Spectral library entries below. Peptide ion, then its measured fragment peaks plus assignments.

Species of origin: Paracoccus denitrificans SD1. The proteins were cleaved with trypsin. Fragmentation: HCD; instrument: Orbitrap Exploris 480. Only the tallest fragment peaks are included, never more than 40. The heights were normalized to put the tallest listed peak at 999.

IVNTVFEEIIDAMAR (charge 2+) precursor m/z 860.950
1508.739;152 "y13",1491.722;25 "y13-NH3",1490.734;23 "y13-H2O",1394.702;107 "y12",1293.651;183 "y11",
1194.582;999 "y10",1047.512;289 "y9",1029.499;24 "y9-H2O",918.472;166 "y8",789.428;123 "y7",
676.345;138 "y6",563.262;86 "y5",527.323;39 "b5",509.308;110 "b5-H2O",499.323;28 "a5",
481.313;28,448.233;187 "y4",428.249;156 "b4",414.234;31 "internal-VNTV",411.237;27,
410.239;232 "b4-H2O",396.224;46,383.229;35,377.195;32 "y3",327.203;93 "b3",
315.166;99 "internal-VNT",297.155;139 "internal-VNT-H2O",271.139;26,269.160;33,246.156;37 "y2",
216.098;97 "internal-NT",214.118;27 "internal-VN",213.160;190 "b2",198.087;82 "internal-NT-H2O",188.103;38 "internal-NT-CO",
185.165;203 "a2",175.119;67 "y1",132.844;23,132.733;55,120.081;23 "immonium F"
Certainty: 99%

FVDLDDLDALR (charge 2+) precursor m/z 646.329
1144.580;75 "y10",1045.515;944 "y9",1028.488;25 "y9-NH3",1027.502;31 "y9-H2O",930.488;241 "y8",
817.404;355 "y7",702.377;177 "y6",587.351;136 "y5",474.268;76 "y4",459.174;22 "internal-DLDD",
447.261;15,362.171;271 "b3",359.240;162 "y3",344.144;25 "internal-DLD",288.204;29 "y2",
247.144;247 "b2",229.118;40 "internal-DL",219.149;999 "a2",215.102;27 "internal-VD",201.123;75 "internal-DL-CO",
175.119;101 "y1",120.081;946 "immonium F",116.281;16,116.170;49,116.160;16,
103.389;15,103.055;12,97.367;11,90.823;18
Certainty: 99%

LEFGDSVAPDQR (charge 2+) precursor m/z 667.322
1220.551;77 "y11",1119.559;171,1091.510;677 "y10",956.490;71,944.442;647 "y9",
887.422;221 "y8",827.450;113,772.394;527 "y7",756.414;262,685.363;354 "y6",
649.288;41 "b6",586.294;999 "y5",562.250;43 "b5",515.257;779 "y4",506.224;57,
498.231;82 "y4-NH3",488.213;67,478.231;53,460.222;59,431.157;41,
414.228;46,407.155;91 "internal-FGDS",390.201;56 "b3",389.143;68,378.711;51,
359.028;93,320.124;259 "internal-FGD",303.177;993 "y2",293.114;79,286.151;45 "y2-NH3",
259.108;48,249.123;67,243.134;992 "b2",215.139;957 "a2",205.097;97 "internal-FG",
187.144;344,175.119;139 "y1",136.076;111,120.081;532 "immonium F",102.055;73 "immonium E"
Certainty: 99%

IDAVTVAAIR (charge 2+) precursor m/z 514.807
915.526;246 "y9",805.493;90,800.505;258 "y8",799.387;199,729.463;164 "y7",
706.425;102,630.393;620 "y6",613.306;85,585.336;44,529.347;147 "y5",
505.813;48,450.246;46,430.277;152 "y4",371.230;64 "internal-AVTV",359.238;57 "y3",
353.219;97,300.155;408 "b3",272.160;42 "a3",230.113;111,229.118;483 "b2",
225.098;138,201.123;219 "a2",195.075;41,185.129;76 "internal-AI",183.113;78,
175.119;182 "y1",171.113;56 "internal-AV",157.134;114 "internal-AI-CO",143.118;111 "internal-AV-CO",136.076;75,
129.102;67,120.081;44,119.082;135,110.072;68,104.053;50,
102.055;41,86.097;999 "immonium L/I",84.081;40,74.061;187 "immonium T",72.082;180 "immonium V"
Certainty: 99%

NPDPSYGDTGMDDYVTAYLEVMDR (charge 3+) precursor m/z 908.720
1528.554;197 "b14",1457.843;103,1365.492;632 "b13",1343.746;299,1342.746;228,
1341.727;81,1272.704;154,1271.709;99,1250.463;77 "b12",1196.597;280 "y10",
1144.655;157,1143.659;142,1135.435;83 "b11",1097.530;999 "y9",1039.361;103,
1031.566;171,1030.564;165,1029.557;76,1004.397;215 "b10",996.482;471 "y8",
947.365;119,946.514;75,925.445;765 "y7",901.523;95,846.327;100 "b8",
764.778;100,762.381;548 "y6",674.275;138 "b6",649.297;438 "y5",520.255;227 "y4",
459.292;79,421.186;154 "y3",361.174;206,359.175;377,346.175;111,
290.146;102 "y2",248.086;90,246.090;275,212.103;114 "b2",204.134;146
Certainty: 95%

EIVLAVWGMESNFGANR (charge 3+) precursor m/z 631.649
1268.556;194 "y11",1082.464;543 "y10",1065.455;190 "y10-NH3",1025.441;221 "y9",1000.536;95,
894.401;641 "y8",877.384;200 "y8-NH3",876.397;92 "y8-H2O",868.493;106 "b8",850.472;90 "b8-H2O",
830.356;91,765.364;999 "y7",748.343;95 "y7-NH3",745.892;494,678.336;408 "y6",
625.393;96 "b6",564.288;569 "y5",526.325;321 "b5",508.314;242 "b5-H2O",455.286;164 "b4",
437.275;275 "b4-H2O",417.220;872 "y4",413.240;200,360.198;184 "y3",342.202;225 "b3",
324.191;241 "b3-H2O",284.197;279 "internal-VLA",244.108;170 "internal-WG",243.134;435 "b2",227.175;95,
215.139;619 "a2",199.181;100,197.129;247,185.165;106,185.128;195 "internal-LA",
175.120;232 "y1",159.092;751 "immonium W",147.113;103,136.076;261,132.081;108
Certainty: 99%